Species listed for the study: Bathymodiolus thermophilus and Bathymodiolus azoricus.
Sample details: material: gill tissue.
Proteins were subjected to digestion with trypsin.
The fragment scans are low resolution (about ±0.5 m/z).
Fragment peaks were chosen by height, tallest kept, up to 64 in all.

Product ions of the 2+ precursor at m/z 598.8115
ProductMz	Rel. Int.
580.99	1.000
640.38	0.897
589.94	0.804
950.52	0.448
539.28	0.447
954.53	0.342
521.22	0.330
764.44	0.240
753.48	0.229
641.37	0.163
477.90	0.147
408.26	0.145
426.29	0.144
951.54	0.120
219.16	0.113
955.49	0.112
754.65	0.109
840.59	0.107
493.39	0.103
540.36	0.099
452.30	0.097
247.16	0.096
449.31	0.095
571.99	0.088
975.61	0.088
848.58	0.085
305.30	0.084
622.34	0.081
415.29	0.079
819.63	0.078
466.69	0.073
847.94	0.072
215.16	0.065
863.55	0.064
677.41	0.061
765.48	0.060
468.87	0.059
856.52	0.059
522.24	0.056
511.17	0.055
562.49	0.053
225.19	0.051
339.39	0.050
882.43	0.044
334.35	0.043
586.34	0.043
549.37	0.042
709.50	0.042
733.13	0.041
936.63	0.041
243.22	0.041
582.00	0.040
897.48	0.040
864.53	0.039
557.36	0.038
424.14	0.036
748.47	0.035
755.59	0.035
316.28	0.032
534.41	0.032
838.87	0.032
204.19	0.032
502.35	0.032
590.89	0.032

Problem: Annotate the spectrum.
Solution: y4 at 449.31 | y5 at 562.49 | y6 at 677.41 | y6++ at 339.39 | y7 at 764.44 | y8 at 863.55 | y9 at 950.52 | y10++ at 549.37 | b2 at 247.16 | b3 at 334.35 | b7 at 748.47 | b9 at 936.63 | y2-H2O at 243.22 | b3-H2O at 316.28 | b4-H2O at 415.29 | b5-H2O at 502.35 | a2 at 219.16 | p-H2O++ at 589.94 | y7 iso1 at 765.48 | y8 iso1 at 864.53 | y9 iso1 at 951.54

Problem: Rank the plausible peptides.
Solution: VFSVSDLSTNK
How sure: firm

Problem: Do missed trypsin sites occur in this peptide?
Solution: None were missed.

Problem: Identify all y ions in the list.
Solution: y4, y5, y6, y7, y8, y9 and y10.

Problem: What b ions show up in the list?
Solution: b2, b3, b7 and b9.

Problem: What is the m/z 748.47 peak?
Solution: That peak, m/z 748.47, is b7: the first 7 residues (VFSVSDL), charge 1+.